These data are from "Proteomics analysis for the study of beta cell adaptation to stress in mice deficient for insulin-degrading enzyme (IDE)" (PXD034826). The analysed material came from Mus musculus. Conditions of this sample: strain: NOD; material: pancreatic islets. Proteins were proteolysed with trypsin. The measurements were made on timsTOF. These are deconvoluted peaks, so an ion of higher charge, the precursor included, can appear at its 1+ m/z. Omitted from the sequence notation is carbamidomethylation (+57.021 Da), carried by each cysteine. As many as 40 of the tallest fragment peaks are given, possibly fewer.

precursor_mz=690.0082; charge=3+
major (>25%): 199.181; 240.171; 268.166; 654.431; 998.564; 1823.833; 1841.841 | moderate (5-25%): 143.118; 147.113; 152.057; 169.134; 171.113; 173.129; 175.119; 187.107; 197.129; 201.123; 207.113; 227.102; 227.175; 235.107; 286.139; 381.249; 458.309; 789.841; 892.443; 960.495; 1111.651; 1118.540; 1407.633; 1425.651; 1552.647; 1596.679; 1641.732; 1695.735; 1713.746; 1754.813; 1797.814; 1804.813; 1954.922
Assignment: LISLTDENALAGNEELTVK, carrying a calcium ion in place of two protons (+37.947 Da) at an undetermined site
Match confidence: tentative
Neutral mass: 2067.003 Da
Peak labels: y17 at 1841.841, a2 at 199.181, y17-H2O at 1823.833, b2 at 227.175, y15 at 1641.732, y1 at 147.113, y18 at 1954.922, y13 at 1425.651, y13-H2O at 1407.633, b17-H2O at 1804.813, y16 at 1754.813, y9 at 960.495